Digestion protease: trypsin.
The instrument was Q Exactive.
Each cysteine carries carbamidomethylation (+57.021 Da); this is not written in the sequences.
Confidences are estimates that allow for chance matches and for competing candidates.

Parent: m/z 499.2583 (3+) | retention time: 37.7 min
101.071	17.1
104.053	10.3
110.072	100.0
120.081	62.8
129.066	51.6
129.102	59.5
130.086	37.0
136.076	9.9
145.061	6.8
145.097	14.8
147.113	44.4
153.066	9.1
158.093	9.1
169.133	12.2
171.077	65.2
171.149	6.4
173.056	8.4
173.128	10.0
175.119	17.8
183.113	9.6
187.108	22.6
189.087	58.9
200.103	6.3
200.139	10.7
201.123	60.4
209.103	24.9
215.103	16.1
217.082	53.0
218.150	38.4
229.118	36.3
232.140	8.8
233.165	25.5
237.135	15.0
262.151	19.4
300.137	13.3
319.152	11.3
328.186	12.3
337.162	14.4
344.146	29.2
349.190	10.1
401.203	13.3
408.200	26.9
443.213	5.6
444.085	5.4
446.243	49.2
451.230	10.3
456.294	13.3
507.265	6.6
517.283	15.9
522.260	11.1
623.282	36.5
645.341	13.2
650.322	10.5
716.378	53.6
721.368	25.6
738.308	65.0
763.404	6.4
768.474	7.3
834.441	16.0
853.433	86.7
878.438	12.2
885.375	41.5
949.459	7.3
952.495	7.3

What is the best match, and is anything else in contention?
#1 TDIDVVHAQAPMAK | 99%

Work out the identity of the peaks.
Imm-H 110.072
y8 853.433
y2-NH3 201.123
y1-H2O 129.102
a2 189.087
y7 716.378
b2 217.082
y4 446.243
y1 147.113
y2 218.150
y1-NH3 130.086
int(DI) 229.118
int(DID) 344.146
int(HAQA) 408.200
int(HA) 209.103
int(DV-CO) 187.108
Imm-Q 101.071
int(DV) 215.103
y5 517.283
int(VH) 237.135
int(HAQ) 337.162
int(APM) 300.137
y6 645.341
int(IDV) 328.186
y2-H2O 200.139
Imm-M 104.053
int(DVVH) 451.230
y3 349.190
y9 952.495
int(AQ) 200.103
int(DIDV) 443.213